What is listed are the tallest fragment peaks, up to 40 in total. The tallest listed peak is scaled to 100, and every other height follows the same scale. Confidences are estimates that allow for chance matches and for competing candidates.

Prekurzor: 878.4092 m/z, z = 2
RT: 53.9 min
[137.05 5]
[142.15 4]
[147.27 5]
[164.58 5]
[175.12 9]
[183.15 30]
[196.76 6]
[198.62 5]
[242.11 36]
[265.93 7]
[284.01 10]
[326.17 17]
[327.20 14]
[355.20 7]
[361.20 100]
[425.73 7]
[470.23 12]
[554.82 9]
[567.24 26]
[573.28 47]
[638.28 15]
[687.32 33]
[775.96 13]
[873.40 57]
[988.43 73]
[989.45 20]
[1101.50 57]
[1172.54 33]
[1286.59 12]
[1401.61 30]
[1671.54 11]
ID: SGPIDNAIDWNPDWR (confident)
Modifications: none
Precursor mass error: +1.5 ppm
Organism: Homo sapiens
Peaks accounted for:
ion	m/z
y2	361.20
y7	988.43
y8	1101.50
y6	873.40
y4	573.28
b3	242.11
y5	687.32
y9	1172.54
y11	1401.61
b6-NH3	567.24
int. PID	326.17
b7-NH3	638.28
a4	327.20
y10	1286.59
b5	470.23
y1	175.12
b4	355.20

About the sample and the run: The sample was sourced from Homo sapiens. Method used for fragmentation: HCD.